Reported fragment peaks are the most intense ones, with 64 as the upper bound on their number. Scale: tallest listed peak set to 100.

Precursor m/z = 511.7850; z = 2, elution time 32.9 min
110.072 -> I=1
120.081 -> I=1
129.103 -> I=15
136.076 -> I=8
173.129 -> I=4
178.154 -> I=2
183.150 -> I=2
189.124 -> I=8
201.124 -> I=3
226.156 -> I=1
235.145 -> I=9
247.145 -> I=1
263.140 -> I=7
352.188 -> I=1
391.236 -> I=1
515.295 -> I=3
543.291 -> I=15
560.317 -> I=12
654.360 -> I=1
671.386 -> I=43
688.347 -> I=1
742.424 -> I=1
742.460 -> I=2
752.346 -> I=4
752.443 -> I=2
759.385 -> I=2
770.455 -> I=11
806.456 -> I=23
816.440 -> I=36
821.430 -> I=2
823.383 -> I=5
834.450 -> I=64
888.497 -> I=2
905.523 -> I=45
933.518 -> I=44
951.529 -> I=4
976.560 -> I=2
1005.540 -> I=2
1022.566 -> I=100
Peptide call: RESGLKYVA - 99%
Mods: none
Mass error: -0.2 ppm
Intensity explained: 83%
Backbone bonds with an ion: 4 of 8
Labelled peaks:
136.076  Y immonium
189.124  y(2)
235.145  YV-CO internal
263.140  YV internal
352.188  y(3)
391.236  KYV internal
515.295  a(5)
543.291  b(5)
654.360  b(6)-NH3
671.386  b(6)
806.456  a(7)
816.440  b(7)-H2O
834.450  b(7)
905.523  a(8)
933.518  b(8)
1022.566  precursor

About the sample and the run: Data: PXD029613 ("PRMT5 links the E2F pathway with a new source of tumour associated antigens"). Sample from Homo sapiens. Sample conditions: strain: HCT116; material: colon cancer cells. Sample preparation did not include digestion with a protease. Data acquired on Orbitrap Fusion Lumos.